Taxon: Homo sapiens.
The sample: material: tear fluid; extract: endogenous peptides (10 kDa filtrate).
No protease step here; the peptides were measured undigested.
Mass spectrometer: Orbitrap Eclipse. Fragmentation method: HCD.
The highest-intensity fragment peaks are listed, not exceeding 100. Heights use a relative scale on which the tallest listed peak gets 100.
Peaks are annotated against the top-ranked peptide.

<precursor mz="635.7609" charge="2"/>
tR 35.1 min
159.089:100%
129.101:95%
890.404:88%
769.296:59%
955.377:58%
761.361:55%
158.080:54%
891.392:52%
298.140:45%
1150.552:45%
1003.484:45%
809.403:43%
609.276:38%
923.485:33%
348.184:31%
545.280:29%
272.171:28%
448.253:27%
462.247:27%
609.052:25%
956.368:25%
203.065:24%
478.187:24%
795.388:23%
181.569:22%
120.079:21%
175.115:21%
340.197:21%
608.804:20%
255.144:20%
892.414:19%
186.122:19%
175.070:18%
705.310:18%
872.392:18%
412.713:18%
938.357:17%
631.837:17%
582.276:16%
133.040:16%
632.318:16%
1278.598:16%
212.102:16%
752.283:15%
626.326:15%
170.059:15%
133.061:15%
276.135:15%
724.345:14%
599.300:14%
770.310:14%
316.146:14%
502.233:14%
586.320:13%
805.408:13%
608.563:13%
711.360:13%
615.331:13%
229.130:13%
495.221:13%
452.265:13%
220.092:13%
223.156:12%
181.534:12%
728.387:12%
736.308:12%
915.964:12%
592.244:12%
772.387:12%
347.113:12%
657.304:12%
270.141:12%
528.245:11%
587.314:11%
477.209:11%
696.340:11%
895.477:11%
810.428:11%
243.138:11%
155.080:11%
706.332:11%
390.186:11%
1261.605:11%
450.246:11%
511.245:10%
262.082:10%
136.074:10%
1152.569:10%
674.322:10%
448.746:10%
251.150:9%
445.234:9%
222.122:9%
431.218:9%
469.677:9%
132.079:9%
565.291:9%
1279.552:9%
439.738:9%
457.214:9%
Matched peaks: 769.296: y6, 955.377: y7, 298.140: b3-18, 609.276: y5, 348.184: y3, 203.065: b2, 478.187: y7^2+, 175.070: a2, 938.357: y7-17, 752.283: y6-17, 133.061: y1, 316.146: b3, 502.233: b4, 495.221: y4, 220.092: y2, 592.244: y5-17, 477.209: y4-18, 469.677: y7-17^2+
Possible peptides: {"DSIWC(+57.02)NM(+15.99)KSN": "99%"}
Mods: carbamidomethylation on C5 and oxidation on M7
Chemical formula: C51H79N15O19S2
Share of listed intensity explained: 21%
Bonds covered: 8 of 9
From protein: Mammaglobin-B (SCGB2A1, O75556)
Position in protein: 86-95
Organism: Homo sapiens
Order not fixed by the main ion series: D1-S2